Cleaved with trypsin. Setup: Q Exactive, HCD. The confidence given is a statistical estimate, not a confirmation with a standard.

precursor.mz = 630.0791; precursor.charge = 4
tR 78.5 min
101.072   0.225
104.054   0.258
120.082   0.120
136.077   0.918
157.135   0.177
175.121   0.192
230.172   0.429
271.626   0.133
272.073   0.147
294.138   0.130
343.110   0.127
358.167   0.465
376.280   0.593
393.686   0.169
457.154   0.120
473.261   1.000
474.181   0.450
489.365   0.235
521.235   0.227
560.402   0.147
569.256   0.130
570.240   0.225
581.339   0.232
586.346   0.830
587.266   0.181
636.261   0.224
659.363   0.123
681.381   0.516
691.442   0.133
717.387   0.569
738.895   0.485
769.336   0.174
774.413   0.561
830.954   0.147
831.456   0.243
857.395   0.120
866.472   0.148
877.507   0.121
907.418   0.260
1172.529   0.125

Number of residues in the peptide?
Number of residues: 21.

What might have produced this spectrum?
QC(+57.02)ANLQAAIADAEQRGEMALK(+229.16) - near certain

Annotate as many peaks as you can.
a1 (101.072), immonium M (104.054), cleaved tag (230.172), b2-17 (272.073), b3-17 (343.110), y1 (376.280), b4-17 (457.154), b4 (474.181), y2 (489.365), y3 (560.402), b5-18 (569.256), b5-17 (570.240), y8^2+ (581.339), b5 (587.266), y10^2+ (681.381), y4 (691.442), y11^2+ (738.895), b7-17 (769.336), y12^2+ (774.413), y13^2+ (830.954), y13^2+ 13C (831.456), b8 (857.395), y14^2+ (866.472), y6 (877.507)

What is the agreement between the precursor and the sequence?
With a calculated m/z of 630.0742, the error comes to +7.7 ppm.

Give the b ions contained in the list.
b4, b5 and b8.